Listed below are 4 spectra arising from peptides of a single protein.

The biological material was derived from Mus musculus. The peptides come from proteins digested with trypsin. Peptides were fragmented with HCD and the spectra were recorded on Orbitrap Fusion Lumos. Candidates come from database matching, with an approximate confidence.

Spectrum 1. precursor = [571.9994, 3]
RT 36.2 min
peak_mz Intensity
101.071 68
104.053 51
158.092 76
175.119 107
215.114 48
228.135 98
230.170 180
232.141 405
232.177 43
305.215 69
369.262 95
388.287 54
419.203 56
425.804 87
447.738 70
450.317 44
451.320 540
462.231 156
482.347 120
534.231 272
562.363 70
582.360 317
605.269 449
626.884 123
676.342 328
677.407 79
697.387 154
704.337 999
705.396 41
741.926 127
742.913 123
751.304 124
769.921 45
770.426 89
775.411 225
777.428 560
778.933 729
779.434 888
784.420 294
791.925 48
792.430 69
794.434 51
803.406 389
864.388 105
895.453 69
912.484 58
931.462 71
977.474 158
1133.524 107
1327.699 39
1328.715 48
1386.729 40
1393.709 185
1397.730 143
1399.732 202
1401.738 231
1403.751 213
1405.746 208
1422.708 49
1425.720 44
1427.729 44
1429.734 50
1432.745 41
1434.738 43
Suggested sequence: [+304.2071]-K[+304.2071]LLC[+57.0215]ETEGR
Estimated probability: 99%
Could also be: nothing close
Marked peaks: y1-17 158.092, y1 175.119, y2-17 215.114, y2 232.141, whole tag 305.215, b1^2 369.262, b2^2 425.804, y4 462.231, b3^2 482.347, b4^2 562.363, b5^2 626.884, b6^2 677.407, b7^2 741.926, y6 751.304, y7 864.388, y8 977.474

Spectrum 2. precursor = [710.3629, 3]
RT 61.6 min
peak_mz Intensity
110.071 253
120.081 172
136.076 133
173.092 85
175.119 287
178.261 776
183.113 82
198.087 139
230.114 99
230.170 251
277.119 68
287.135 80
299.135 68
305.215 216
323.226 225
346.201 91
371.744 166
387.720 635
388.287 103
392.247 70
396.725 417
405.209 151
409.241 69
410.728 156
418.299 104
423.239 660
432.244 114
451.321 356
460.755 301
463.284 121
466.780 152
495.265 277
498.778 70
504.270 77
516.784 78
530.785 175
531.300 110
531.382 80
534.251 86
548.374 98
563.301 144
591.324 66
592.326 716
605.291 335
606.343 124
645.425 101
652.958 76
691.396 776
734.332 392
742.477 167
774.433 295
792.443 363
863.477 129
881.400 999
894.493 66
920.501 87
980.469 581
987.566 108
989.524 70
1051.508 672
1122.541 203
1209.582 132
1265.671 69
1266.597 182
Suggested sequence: [+304.2071]-SAEVTAGSAAVFEAETER
Estimated probability: 99%
Could also be: nothing close
Marked peaks: imm(F) 120.081, internal-TA 173.092, y1 175.119, internal-TAG 230.114, internal-FE 277.119, y2-17 287.135, whole tag 305.215, b1 392.247, y3 405.209, b2 463.284, y4 534.251, b3 592.326, y5 605.291, b4 691.396, y6 734.332, b5-18 774.433, b5 792.443, b6 863.477, y7 881.400, b7 920.501, y8 980.469, b8-18 989.524, y9 1051.508, y10 1122.541, y11 1209.582, y12 1266.597

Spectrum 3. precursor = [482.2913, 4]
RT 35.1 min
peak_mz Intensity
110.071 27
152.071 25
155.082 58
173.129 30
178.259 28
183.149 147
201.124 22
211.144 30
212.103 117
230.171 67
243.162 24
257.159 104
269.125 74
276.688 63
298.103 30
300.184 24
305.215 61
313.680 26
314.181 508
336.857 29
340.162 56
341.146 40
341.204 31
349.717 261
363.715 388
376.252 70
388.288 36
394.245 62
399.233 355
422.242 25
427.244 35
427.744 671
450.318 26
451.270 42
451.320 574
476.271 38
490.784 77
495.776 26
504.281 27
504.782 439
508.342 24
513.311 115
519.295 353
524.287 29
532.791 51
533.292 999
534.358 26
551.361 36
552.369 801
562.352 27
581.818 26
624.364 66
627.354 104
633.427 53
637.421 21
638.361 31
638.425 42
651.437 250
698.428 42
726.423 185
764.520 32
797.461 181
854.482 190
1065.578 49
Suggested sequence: [+304.2071]-AHNVAGPGGPIVTK[+304.2071]
Estimated probability: 99%
Could also be: nothing close
Marked peaks: imm(H) 110.071, internal-GP 155.082, internal-VT-28 173.129, internal-PI-28 183.149, internal-VT 201.124, internal-PI 211.144, internal-GPG 212.103, b2^2 257.159, internal-GPGG 269.125, y2^2 276.688, whole tag 305.215, b3^2 314.181, b4^2 363.715, b1 376.252, b5^2 399.233, internal-PGGPI 422.242, b6^2 427.744, y1 451.320, b7^2 476.271, b8-18^2 495.776, b8^2 504.782, b2 513.311, b9-18^2 524.287, b9^2 533.292, y2-18 534.358, y2 552.369, b10^2 581.818, b3 627.354, y3-18 633.427, b11^2 638.361, y3 651.437, a4 698.428, b4 726.423, y4 764.520, b5 797.461, b6 854.482, b9 1065.578

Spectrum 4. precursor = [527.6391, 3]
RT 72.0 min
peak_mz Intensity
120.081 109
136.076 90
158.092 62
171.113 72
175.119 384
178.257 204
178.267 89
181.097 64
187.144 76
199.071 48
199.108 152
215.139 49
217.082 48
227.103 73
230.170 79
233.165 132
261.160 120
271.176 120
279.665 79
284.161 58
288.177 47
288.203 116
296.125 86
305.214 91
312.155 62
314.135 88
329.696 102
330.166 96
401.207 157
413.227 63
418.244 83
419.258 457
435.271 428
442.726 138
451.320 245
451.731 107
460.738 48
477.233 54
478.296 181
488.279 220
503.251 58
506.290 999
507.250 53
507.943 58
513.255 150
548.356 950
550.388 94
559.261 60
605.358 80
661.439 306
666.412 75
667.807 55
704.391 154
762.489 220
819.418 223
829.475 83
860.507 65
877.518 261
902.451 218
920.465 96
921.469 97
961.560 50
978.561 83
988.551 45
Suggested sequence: [+304.2071]-NSPTDTILFIR
Estimated probability: 99%
Could also be: nothing close
Marked peaks: imm(F) 120.081, y1-17 158.092, internal-PT-28 171.113, y1 175.119, internal-PT-18 181.097, internal-TI-28 187.144, internal-TD-18 199.071, internal-PT 199.108, internal-TI 215.139, internal-TD 217.082, internal-LF-28 233.165, internal-LF 261.160, y2-17 271.176, y2 288.203, internal-PTD-18 296.125, whole tag 305.214, internal-DTI-18 312.155, internal-PTD 314.135, internal-DTI 330.166, y3-17 418.244, b1 419.258, y3 435.271, a2 478.296, b2-18 488.279, b2 506.290, y4 548.356, y5 661.439, b4 704.391, y6 762.489, b5 819.418, y7 877.518, b6-18 902.451, b6 920.465, b6 isotope 921.469, y8 978.561

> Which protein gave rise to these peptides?
Myosin-binding protein C, cardiac-type (Mybpc3, O70468).

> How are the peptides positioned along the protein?
SAEVTAGSAAVFEAETER (18-35), KLLCETEGR (712-720), AHNVAGPGGPIVTK (942-955), NSPTDTILFIR (1019-1029).

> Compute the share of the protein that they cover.
Coverage: 52 of 1270 residues, 4%.